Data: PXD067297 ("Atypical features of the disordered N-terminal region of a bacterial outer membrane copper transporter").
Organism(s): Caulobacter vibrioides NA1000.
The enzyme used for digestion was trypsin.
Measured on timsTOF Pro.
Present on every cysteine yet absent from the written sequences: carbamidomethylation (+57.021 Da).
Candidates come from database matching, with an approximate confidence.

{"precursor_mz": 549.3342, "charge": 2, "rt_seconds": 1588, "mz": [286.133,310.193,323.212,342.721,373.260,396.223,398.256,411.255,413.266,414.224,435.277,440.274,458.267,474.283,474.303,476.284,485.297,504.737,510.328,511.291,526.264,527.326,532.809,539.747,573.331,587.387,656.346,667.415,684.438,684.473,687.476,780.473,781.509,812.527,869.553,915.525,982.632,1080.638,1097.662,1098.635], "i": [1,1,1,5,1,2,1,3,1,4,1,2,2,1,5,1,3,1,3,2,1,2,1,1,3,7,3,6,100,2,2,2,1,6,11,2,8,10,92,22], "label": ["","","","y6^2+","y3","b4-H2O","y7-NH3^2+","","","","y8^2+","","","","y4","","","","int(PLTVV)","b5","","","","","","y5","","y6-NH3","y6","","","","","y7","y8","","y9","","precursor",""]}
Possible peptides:
  DLGKPLTVVR (confidence 99%)
Formula: C49H88N14O14; Monoisotopic mass: 1096.6604 Da; Bond coverage: 7 of 9; Protein match: Lysine--tRNA ligase (lysS, B8GXH3); Organism: Caulobacter vibrioides; Neutral mass: 1096.654 Da; Order taken from the database: V8-R10